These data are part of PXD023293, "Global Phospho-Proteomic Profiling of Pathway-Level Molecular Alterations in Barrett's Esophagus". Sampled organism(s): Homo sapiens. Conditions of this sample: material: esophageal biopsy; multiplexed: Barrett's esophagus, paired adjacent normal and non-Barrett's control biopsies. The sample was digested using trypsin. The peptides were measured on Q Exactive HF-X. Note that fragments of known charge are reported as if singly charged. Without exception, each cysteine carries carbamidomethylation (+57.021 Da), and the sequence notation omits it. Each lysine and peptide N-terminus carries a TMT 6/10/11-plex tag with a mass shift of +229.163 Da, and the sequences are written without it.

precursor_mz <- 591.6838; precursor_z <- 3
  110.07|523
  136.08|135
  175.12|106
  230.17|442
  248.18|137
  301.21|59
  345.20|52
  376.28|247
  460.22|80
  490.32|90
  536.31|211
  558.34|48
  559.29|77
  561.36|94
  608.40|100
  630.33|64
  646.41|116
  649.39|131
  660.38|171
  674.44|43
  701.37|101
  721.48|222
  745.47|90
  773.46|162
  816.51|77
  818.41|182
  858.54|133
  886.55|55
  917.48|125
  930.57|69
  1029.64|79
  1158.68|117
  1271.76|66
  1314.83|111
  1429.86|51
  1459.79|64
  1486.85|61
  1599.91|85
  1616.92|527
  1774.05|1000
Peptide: LTSELITHICK (99%)
Chemical formula: C73[13C]8H139N17[15N]2O22S; Theoretical neutral mass: 1772.0272 Da; Cleavages seen: 6 of 10; From protein: Interferon-induced GTP-binding protein Mx1 (MX1, P20591); Protein positions: 327-337; Neutral mass: 1772.030 Da
Fragment annotation:
y1 376.28
y2 536.31
y3 649.39
b4 660.38
b5 773.46
b6 886.55
immonium H 110.07
tag ion 230.17